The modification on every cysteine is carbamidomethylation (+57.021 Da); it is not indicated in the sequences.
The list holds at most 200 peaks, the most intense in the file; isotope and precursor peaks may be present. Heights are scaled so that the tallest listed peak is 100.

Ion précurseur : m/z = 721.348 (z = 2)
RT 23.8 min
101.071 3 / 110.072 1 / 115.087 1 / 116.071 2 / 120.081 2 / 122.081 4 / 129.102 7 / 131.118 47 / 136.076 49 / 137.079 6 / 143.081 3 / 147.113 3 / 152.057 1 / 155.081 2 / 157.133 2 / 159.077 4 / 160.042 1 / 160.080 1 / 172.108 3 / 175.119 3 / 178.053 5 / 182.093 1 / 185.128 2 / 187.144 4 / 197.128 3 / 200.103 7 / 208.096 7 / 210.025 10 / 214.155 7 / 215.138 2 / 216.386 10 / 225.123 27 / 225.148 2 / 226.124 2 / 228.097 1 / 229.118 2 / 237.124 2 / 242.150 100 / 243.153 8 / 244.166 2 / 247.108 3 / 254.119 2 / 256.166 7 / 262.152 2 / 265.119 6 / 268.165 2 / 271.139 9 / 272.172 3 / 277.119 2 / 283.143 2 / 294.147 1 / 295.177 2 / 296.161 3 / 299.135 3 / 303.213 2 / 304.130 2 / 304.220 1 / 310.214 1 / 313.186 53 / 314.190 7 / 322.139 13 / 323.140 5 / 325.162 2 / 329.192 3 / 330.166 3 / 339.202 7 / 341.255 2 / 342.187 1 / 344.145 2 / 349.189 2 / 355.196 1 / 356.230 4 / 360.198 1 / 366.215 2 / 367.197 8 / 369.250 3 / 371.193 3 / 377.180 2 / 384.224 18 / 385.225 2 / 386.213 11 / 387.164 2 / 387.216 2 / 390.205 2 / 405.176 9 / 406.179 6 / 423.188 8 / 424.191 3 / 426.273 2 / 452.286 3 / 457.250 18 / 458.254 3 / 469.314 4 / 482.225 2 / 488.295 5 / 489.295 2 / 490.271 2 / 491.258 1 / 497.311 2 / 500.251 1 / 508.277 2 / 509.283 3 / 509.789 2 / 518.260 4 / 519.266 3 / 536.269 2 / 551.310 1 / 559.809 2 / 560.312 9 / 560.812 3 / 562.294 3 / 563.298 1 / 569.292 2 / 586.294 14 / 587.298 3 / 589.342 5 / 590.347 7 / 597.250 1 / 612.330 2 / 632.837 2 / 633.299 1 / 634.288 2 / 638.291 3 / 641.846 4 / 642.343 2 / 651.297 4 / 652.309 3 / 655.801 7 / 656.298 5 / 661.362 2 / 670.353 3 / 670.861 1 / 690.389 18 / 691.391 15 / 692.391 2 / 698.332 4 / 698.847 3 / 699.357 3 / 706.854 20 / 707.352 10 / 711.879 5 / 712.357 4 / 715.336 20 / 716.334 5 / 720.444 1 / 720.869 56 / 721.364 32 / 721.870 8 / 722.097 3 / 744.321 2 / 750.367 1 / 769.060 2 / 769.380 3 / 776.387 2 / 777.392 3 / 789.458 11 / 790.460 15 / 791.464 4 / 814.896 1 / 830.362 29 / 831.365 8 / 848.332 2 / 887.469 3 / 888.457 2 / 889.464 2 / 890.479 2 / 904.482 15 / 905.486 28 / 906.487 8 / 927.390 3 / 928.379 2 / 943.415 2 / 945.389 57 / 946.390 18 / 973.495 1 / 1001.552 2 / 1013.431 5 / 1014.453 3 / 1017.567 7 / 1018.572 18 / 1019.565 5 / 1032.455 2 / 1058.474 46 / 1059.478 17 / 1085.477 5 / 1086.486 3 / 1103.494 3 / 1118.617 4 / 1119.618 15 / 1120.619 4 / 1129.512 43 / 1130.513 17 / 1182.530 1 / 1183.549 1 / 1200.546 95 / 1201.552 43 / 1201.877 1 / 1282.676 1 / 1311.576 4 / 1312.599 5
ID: LQAALDDEEAGGRP
Confidence: 99%
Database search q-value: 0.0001; Protein's organism: Homo sapiens; Precursor neutral mass: 1440.681 Da; Cleavage: one end was not made by the enzyme
Fragment assignments:
| m/z | ion |
|---|---|
| 116.071 | y(1) |
| 272.172 | y(2) |
| 329.192 | y(3) |
| 386.213 | y(4) |
| 457.250 | y(5) |
| 586.294 | y(6) |
| 715.336 | y(7) |
| 830.362 | y(8) |
| 945.389 | y(9) |
| 1058.474 | y(10) |
| 1129.512 | y(11) |
| 1200.546 | y(12) |
| 242.150 | b(2) |
| 313.186 | b(3) |
| 384.224 | b(4) |
| 497.311 | b(5) |
| 612.330 | b(6) |
| 1182.530 | y(12)-H2O |
| 1311.576 | y(13)-NH3 |
| 655.801 | y(13)-H2O²⁺ |
| 225.123 | b(2)-NH3 |
| 295.177 | b(3)-H2O |
| 296.161 | b(3)-NH3 |
| 366.215 | b(4)-H2O |
| 367.197 | b(4)-NH3 |
| 214.155 | a(2) |
| 356.230 | a(4) |
| 469.314 | a(5) |
| 115.087 | AA-CO internal |
| 143.081 | AA internal |
| 157.133 | AL-CO internal |
| 172.108 | QA-CO internal |
| 185.128 | AL internal |
| 200.103 | QA internal |
| 229.118 | LD internal |
| 256.166 | AAL internal |
| 271.139 | QAA internal |
| 342.187 | AGGR internal |
| 344.145 | LDD internal |
| 371.193 | AALD internal |
| 101.071 | Imm-Q |
| 226.124 | b(2)-NH3 M+1 |
| 243.153 | b(2) M+1 |
| 314.190 | b(3) M+1 |
| 385.225 | b(4) M+1 |
| 387.216 | y(4) M+1 |
| 458.254 | y(5) M+1 |
| 587.298 | y(6) M+1 |
| 656.298 | y(13)-H2O²⁺ M+1 |
| 716.334 | y(7) M+1 |
| 831.365 | y(8) M+1 |
| 946.390 | y(9) M+1 |
| 1059.478 | y(10) M+1 |
| 1130.513 | y(11) M+1 |
| 1201.552 | y(12) M+1 |

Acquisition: The sample was prepared from Homo sapiens. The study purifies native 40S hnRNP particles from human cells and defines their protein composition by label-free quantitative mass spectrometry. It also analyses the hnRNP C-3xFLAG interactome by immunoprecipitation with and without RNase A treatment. Proteolysis: trypsin.